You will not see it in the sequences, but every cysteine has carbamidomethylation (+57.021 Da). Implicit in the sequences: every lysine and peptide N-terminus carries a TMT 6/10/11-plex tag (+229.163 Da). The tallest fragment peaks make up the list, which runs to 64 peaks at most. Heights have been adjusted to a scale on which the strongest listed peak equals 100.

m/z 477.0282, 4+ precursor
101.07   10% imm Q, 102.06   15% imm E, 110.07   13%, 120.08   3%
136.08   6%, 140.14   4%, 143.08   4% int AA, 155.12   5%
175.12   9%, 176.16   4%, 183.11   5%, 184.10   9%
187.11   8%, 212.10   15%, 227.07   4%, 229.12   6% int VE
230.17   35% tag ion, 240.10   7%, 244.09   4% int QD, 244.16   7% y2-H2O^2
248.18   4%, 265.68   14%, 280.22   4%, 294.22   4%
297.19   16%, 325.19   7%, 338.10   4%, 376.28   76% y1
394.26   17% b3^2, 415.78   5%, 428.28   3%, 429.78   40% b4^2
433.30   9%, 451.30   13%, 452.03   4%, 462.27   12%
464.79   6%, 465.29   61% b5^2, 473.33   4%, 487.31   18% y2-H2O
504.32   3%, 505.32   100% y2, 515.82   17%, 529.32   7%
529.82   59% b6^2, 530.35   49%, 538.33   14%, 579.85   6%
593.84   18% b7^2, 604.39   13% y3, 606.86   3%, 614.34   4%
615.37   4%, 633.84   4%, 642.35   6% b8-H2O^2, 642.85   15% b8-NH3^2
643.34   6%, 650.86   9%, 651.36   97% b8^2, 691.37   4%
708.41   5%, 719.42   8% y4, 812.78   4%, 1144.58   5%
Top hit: AKEAAEQDVEK
Conf.: 0.99
Close rivals: none in contention
Elemental formula: C74[13C]12H144N17[15N]3O27
Theoretical neutral mass: 1904.0823 Da
Bonds covered: 8 of 10
From protein: Large ribosomal subunit protein eL13 (Rpl13, P47963)
Position in protein: 199-209
Measured neutral mass: 1904.084 Da
Stretches of unproven order: A1-E3

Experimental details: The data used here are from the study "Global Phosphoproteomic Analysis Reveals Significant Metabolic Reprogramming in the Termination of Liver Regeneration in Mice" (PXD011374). Species: Mus musculus. Sample conditions: material: liver; extract: phosphopeptides (IMAC enrichment). Digestion was done with trypsin. Mass spectrometer Q Exactive Plus, fragmentation HCD.